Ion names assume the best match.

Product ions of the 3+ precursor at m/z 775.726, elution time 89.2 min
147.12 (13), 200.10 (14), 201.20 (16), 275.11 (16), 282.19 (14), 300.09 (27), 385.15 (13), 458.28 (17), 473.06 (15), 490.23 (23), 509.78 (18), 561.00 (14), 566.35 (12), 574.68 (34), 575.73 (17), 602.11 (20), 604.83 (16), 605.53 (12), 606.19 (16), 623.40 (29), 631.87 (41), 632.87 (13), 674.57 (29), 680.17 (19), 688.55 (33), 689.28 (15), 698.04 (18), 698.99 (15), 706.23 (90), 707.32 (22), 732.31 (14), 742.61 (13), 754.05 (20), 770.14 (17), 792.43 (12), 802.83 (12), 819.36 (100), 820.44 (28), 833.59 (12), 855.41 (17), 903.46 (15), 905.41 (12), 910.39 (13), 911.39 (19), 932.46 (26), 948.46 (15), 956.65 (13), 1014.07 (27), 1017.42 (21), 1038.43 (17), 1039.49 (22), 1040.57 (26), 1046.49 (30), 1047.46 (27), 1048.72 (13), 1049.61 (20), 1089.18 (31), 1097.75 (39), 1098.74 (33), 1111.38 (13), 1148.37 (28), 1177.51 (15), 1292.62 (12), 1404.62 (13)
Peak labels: {"y1 +K": 147.12, "y3 +GA": 275.11, "y5 +SQ": 490.23, "y7 +TD": 706.23, "y8 +L": 819.36, "y9 +L": 932.46, "y10 +N": 1046.49, "y11 +M": 1177.51, "y20++": 1097.75, "y20+++": 732.31, "b3 +MPA": 300.09, "b7": 792.43, "b8 +L": 905.41, "b10++ +EN": 574.68, "b13++ +MNL": 754.05, "y2-H2O": 200.10, "y7-NH3": 689.28, "b12-H2O++": 688.55, "y4-H2O or a4": 385.15, "y7 M+1": 707.32, "y8 M+1": 820.44}
Likeliest peptide: MPAIIEHLENMNLLTDSQGAK
Confidence: 0.99
Modified residues: none
Chemical formula: C99H165N27O33S2
Calculated monoisotopic mass: 2324.1505 Da
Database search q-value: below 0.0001
Source protein: Arginine--tRNA ligase (argS, D6GS34)
Location: 265-285
Measured neutral mass: 2324.156 Da

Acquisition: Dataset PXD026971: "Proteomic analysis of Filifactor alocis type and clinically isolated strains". The analysed material came from Filifactor alocis. Sample conditions: material: cells; medium: fastidious anaerobe agar; time: 3 days; extract: tryptic digest (PreOmics iST). Proteolysis: trypsin. MS/MS on Orbitrap Fusion, fragmentation by HCD. Expect fragment mass errors of up to 0.5 m/z.